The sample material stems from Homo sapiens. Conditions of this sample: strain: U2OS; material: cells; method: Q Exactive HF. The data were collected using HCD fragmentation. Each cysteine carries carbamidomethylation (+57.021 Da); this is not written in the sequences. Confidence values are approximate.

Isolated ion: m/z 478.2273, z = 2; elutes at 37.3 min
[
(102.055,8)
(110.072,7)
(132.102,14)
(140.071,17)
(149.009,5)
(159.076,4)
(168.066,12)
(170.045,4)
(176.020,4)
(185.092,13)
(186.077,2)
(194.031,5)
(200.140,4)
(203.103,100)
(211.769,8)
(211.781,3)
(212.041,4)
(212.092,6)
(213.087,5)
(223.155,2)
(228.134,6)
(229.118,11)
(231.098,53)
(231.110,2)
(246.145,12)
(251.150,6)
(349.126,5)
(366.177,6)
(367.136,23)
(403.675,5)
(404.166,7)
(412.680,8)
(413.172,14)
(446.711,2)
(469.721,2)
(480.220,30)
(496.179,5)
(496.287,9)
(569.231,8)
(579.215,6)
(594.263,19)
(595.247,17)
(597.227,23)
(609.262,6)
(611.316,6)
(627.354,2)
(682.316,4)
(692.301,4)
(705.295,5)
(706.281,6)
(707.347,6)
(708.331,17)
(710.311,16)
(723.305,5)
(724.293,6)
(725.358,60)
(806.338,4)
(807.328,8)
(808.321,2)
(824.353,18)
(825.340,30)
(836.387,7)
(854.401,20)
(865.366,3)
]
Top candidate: TENDHINL, 0.99
Calculated mass: 954.4407 Da
Precursor mass error: -0.7 ppm
Intensity explained: 71%
Bonds covered: 7 of 7
Protein: Small ubiquitin-related modifier 3 (SUMO3, P55854)
Protein positions: 12-19
Taxon: Homo sapiens
Measured neutral mass: 954.440 Da
Peak assignments:
E immonium	102.055
H immonium	110.072
y1	132.102
a2	203.103
b2-H2O	213.087
internal HI-CO	223.155
y2-H2O	228.134
y2-NH3	229.118
b2	231.098
y2	246.145
internal HI	251.150
internal DHI	366.177
internal NDH	367.136
b7-H2O++	403.675
b7-NH3++	404.166
b7++	412.680
internal NDHI	480.220
internal ENDH	496.179
y4	496.287
a5	569.231
b5-H2O	579.215
b5	597.227
y5	611.316
a6	682.316
b6-H2O	692.301
y6-H2O	707.347
y6-NH3	708.331
b6	710.311
y6	725.358
b7-H2O	806.338
b7-NH3	807.328
b7	824.353
y7-H2O	836.387
y7	854.401